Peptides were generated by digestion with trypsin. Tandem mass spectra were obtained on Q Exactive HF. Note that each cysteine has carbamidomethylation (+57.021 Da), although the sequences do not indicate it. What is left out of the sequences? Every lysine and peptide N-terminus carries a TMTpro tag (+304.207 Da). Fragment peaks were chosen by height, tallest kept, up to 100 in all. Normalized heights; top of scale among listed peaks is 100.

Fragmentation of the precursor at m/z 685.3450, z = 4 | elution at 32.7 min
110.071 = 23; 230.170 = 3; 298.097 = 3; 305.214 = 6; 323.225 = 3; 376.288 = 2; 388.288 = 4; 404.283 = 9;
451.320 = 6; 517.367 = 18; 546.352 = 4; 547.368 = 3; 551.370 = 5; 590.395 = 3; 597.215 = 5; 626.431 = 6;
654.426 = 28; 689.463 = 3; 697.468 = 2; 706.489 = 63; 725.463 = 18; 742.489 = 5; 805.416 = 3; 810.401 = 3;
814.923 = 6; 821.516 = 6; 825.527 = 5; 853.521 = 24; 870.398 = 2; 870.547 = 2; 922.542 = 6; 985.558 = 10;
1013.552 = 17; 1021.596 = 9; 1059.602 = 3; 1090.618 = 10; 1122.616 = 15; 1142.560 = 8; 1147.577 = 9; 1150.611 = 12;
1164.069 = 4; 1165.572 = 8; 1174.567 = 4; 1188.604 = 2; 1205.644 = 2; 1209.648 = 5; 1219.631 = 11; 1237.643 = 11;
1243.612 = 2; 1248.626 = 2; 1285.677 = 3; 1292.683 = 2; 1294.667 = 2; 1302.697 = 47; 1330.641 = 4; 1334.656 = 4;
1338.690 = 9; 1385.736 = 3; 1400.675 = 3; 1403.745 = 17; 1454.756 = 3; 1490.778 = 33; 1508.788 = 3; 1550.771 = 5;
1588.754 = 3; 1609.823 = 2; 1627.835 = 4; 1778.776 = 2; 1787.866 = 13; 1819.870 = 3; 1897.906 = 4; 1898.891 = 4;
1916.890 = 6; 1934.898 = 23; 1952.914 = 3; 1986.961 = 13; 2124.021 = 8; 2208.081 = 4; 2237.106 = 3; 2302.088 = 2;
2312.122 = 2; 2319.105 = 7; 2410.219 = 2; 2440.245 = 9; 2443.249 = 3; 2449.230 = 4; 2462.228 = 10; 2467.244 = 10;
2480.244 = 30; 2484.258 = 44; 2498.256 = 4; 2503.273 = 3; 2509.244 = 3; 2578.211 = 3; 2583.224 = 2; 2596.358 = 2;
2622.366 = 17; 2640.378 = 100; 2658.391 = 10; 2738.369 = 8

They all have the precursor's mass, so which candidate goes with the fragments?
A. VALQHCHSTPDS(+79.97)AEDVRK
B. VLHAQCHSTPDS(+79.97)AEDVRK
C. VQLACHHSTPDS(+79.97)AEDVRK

Result: B, VLHAQCHSTPDS(+79.97)AEDVRK.

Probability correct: 99%
What each peak is:
m/z 110.071: immonium H
m/z 298.097: internal CH
m/z 305.214: cleaved tag
m/z 376.288: a1
m/z 404.283: b1
m/z 451.320: y1
m/z 517.367: b2
m/z 590.395: y2-NH3
m/z 626.431: a3
m/z 654.426: b3
m/z 689.463: y3-NH3
m/z 697.468: a4
m/z 706.489: y3
m/z 725.463: b4
m/z 810.401: b12-H3PO4++
m/z 821.516: y4
m/z 825.527: a5
m/z 853.521: b5
m/z 985.558: a6
m/z 1013.552: b6
m/z 1021.596: y6
m/z 1090.618: y7-H3PO4
m/z 1122.616: a7
m/z 1150.611: b7
m/z 1188.604: y7
m/z 1205.644: y8-H3PO4
m/z 1209.648: a8
m/z 1219.631: b8-H2O
m/z 1237.643: b8
m/z 1302.697: y9-H3PO4
m/z 1338.690: b9
m/z 1400.675: y9
m/z 1403.745: y10-H3PO4
m/z 1490.778: y11-H3PO4
m/z 1550.771: b11
m/z 1588.754: y11
m/z 1627.835: y12-H3PO4
m/z 1787.866: y13-H3PO4
m/z 1819.870: b14-H3PO4
m/z 1934.898: b15-H3PO4
m/z 1986.961: y15-H3PO4
m/z 2124.021: y16-H3PO4
m/z 2237.106: y17-H3PO4
m/z 2738.369: parent